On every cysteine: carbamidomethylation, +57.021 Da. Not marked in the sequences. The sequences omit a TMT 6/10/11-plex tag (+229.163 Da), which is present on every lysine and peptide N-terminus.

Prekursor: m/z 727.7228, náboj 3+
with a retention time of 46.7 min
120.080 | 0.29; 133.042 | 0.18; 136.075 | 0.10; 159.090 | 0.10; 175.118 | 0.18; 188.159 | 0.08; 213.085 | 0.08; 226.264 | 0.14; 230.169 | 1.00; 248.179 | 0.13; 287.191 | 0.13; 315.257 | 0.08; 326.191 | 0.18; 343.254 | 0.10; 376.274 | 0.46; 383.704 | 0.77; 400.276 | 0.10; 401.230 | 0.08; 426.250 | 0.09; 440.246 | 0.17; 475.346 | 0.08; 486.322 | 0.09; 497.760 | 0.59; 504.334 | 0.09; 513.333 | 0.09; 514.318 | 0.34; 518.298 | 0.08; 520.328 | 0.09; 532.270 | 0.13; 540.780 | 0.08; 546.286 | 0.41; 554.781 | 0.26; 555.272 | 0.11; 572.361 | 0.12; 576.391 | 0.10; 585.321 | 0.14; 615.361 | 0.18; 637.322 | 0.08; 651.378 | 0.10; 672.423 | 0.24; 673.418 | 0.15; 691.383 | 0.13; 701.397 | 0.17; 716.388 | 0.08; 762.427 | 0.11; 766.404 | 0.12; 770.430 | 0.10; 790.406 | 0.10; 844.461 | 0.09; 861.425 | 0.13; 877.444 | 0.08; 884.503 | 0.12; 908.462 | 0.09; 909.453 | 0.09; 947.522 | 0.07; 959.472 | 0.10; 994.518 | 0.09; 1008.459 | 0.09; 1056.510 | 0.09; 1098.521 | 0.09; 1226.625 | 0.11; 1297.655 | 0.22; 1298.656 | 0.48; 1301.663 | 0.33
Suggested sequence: VSGVECM(+15.99)IIANDATVK
ID confidence: 0.90
Alternative assignments: none
Theoretical neutral mass: 2180.1587 Da
Precursor mass error: -5.5 ppm
Share of listed intensity explained: 22%
From protein: Methylcrotonoyl-CoA carboxylase beta chain, mitochondrial (MCCC2, Q9HCC0)
Position in protein: 126-141
Order not fixed by the main ion series: V1-V4, A10-A13
What each peak is:
imm. C(cam)	133.04
tag ion	230.17
y1	376.27
y2	475.35
b4	572.36
y3	576.39
b5	701.40
b6	861.43
y7	947.52
b7	1008.46

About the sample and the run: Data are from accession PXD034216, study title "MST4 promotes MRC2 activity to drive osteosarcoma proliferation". The material is from Homo sapiens. Proteolytic enzyme: trypsin. Spectra were recorded on Orbitrap Fusion using HCD fragmentation.